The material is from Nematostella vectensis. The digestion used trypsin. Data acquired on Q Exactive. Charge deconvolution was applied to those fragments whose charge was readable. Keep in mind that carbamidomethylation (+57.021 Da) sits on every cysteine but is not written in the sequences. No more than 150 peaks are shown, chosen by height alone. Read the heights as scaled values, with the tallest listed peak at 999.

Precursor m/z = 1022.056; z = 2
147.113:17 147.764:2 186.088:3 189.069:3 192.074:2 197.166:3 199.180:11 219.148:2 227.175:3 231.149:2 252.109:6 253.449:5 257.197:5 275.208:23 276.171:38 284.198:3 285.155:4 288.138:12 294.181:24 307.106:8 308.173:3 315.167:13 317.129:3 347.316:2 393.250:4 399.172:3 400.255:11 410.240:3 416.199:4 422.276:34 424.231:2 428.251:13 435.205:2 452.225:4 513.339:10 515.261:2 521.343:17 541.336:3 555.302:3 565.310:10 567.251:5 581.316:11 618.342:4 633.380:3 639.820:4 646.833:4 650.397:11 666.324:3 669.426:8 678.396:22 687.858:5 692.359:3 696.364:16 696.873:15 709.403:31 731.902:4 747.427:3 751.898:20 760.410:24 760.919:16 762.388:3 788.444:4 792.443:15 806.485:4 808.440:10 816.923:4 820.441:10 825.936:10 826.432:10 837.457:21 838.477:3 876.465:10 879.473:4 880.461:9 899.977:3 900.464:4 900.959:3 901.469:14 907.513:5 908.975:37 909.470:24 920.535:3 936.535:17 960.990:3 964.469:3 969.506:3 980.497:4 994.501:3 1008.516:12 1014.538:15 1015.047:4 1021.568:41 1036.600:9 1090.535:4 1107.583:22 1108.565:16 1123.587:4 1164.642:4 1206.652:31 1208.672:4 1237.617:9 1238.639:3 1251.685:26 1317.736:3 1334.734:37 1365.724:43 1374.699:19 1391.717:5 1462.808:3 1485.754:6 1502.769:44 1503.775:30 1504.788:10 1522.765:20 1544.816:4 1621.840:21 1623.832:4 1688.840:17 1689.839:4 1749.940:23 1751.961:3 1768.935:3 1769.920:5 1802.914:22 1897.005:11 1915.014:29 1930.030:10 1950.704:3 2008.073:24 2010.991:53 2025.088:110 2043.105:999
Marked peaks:
- y1, 147.113
- y2, 275.208
- y3, 422.276
- y4, 521.343
- y6, 709.403
- y7, 837.457
- y8, 936.535
- y10, 1164.642
- y11, 1251.685
- y12, 1365.724
- y13, 1502.769
- y13^2, 751.898
- y14^2, 808.440
- y16^2, 880.461
- y17^2, 908.975
- y18, 1930.030
- b2, 227.175
- b3, 284.198
- b5, 428.251
- b6, 541.336
- b7, 678.396
- b8, 792.443
- b9, 879.473
- b10, 1008.516
- b11, 1107.583
- b12, 1206.652
- b14, 1391.717
- b14^2, 696.364
- b15, 1522.765
- b16, 1621.840
- b18, 1897.005
- y2-18, 257.197
- y7-17, 820.441
- y13-17, 1485.754
- y17-18^2, 899.977
- y17-17^2, 900.464
- b5-18, 410.240
- b14-17, 1374.699
- b14-17^2, 687.858
- a2, 199.180
- a5, 400.255
- a6, 513.339
- a7, 650.397
- precursor, 2043.105
- internal VQG, 285.155
- internal GMV, 288.138
- internal GIH, 308.173
- internal LGSG, 315.167
- internal QGM, 317.129
- internal VQGM, 416.199
- internal GMVF, 435.205
- internal IHNS, 452.225
- y17-17^2+i, 900.959
- y17^2+i, 909.470
- y13+i, 1503.775
- y13+2i, 1504.788
Interpretation: ILGSGIHNSEVVQGMVFKK
Match probability: 99%
Modifications: none | Formula: C91H151N25O26S | Calculated monoisotopic mass: 2042.0983 Da | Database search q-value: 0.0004 | Species: Nematostella vectensis | Stretches of unproven order: S4-G5